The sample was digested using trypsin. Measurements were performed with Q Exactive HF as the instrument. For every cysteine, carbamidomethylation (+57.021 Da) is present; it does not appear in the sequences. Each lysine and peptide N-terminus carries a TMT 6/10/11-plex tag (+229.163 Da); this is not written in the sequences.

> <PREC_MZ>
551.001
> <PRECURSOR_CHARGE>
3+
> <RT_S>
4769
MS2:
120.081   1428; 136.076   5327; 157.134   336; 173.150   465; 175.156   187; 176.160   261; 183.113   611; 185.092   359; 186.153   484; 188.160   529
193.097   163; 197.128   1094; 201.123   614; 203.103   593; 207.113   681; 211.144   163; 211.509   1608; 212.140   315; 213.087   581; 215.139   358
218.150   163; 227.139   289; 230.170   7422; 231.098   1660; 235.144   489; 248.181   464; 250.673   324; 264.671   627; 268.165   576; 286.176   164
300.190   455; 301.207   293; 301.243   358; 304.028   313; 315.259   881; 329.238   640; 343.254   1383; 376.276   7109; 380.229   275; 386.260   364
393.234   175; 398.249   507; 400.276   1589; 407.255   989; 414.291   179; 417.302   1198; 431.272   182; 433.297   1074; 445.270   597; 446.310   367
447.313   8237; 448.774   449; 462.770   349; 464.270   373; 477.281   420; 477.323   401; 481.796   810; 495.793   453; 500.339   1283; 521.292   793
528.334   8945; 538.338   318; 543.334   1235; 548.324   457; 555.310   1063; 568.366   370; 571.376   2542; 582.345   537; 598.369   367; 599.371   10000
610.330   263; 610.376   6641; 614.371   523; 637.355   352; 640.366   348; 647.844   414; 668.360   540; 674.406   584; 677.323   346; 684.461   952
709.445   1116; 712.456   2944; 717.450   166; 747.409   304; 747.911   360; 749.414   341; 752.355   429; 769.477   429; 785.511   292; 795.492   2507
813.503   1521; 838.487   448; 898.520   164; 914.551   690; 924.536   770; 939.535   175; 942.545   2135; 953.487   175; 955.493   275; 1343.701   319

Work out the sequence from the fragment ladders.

Precursor neutral mass is 1649.981 Da (m/z 551.001, charge state 3+).

y-ion series, C-terminus onward, starting at 19.018 (water plus a proton):
y1 376.276: +357.258 = K(+229.16)
y2 447.313: +71.037 = A
y3 610.376: +163.063 = Y
y4 709.445: +99.069 = V
y5 838.487: +129.042 = E
y6 939.535: +101.048 = T
MH+ minus the last y ion: 711.45 = residues left unassigned

b series, read from the N-terminus, beginning at a proton (1.007):
b1 343.254: +342.247 = L/I with the terminal +229.16
b2 400.276: +57.022 = G
b3 528.334: +128.058 = Q
b4 599.371: +71.037 = A
b5 712.456: +113.085 = L/I
b6 813.503: +101.047 = T
b7 942.545: +129.042 = E

Calculated mass 1649.976 Da; matched peptide LGQALTEVYAK. The steps do not tell L from I, so the letters chosen there are not shown by the ladders.

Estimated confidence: 99%
Peak identities: {"136.076": "imm Y", "197.128": "int. LT-H2O", "203.103": "int. TE-CO", "213.087": "int. TE-H2O", "215.139": "int. LT", "230.170": "cleaved tag", "231.098": "int. TE", "268.165": "int. ALT-H2O", "286.176": "int. ALT", "315.259": "a_1", "343.254": "b_1", "376.276": "y_1", "400.276": "b_2", "447.313": "y_2", "500.339": "a_3", "528.334": "b_3", "571.376": "a_4", "582.345": "b_4-NH3", "599.371": "b_4", "610.376": "y_3", "684.461": "a_5", "709.445": "y_4", "712.456": "b_5", "785.511": "a_6", "795.492": "b_6-H2O", "813.503": "b_6", "838.487": "y_5", "914.551": "a_7", "924.536": "b_7-H2O", "939.535": "y_6", "942.545": "b_7"}